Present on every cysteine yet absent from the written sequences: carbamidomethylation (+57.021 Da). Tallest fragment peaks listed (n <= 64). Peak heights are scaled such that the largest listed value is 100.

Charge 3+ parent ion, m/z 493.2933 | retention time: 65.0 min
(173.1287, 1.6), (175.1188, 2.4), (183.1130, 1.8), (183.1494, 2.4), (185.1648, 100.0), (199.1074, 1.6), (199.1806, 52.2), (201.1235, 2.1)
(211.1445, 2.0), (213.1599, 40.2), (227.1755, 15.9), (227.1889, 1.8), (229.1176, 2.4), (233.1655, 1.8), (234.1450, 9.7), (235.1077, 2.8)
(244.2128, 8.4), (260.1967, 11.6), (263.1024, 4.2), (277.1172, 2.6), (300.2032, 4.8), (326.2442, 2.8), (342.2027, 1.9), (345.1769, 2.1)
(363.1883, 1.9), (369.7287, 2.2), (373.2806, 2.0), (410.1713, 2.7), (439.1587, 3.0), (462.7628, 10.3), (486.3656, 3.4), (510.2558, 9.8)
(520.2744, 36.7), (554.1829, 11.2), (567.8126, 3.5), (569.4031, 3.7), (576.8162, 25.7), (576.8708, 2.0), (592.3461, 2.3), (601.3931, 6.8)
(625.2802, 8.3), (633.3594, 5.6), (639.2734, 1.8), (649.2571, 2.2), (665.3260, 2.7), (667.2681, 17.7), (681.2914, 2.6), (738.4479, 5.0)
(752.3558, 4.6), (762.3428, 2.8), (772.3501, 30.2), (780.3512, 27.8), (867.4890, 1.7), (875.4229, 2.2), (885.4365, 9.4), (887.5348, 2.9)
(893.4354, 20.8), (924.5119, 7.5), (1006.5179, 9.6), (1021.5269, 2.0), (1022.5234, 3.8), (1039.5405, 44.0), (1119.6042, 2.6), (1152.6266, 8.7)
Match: VLIIN(+0.98)GEHDIIIK
Conf.: confident
PTMs: deamidation on N5
Molecular formula: C68H116N16O20
Calculated mass: 1476.8552 Da
Precursor mass error: +2.0 ppm
Explained intensity: 63%
Bond coverage: 10 of 12
Order taken from the database: V1-L2, I12-K13
Assignments:
185.1648: a2
199.1806: internal-LI-28
1039.5405: y9
213.1599: b2
520.2744: y9^2
576.8162: y10^2
227.1755: internal-LI
260.1967: y2
462.7628: y8^2
1152.6266: y10
924.5119: y8
601.3931: y5
633.3594: y11^2
738.4479: y6
1022.5234: y9-17
567.8126: y10-18^2
486.3656: y4
439.1587: internal-N(+0.98)GEH
326.2442: b3
229.1176: internal-IN(+0.98)
369.7287: y6^2
201.1235: internal-IN(+0.98)-28
373.2806: y3
1021.5269: y9-18
342.2027: internal-IIN(+0.98)
867.4890: y7

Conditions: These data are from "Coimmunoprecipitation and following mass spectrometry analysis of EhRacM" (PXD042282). Species sampled: Entamoeba histolytica HM-1:IMSS. Recorded for this sample: strain: HM-1:IMSS; material: trophozoites; genotype: empty vector (pEhEx-HA mock); treatment: DSP crosslinking; medium: BIS medium; extract: anti-HA co-immunoprecipitation eluate. Protein digestion was performed with trypsin. MS used: Orbitrap Fusion Lumos.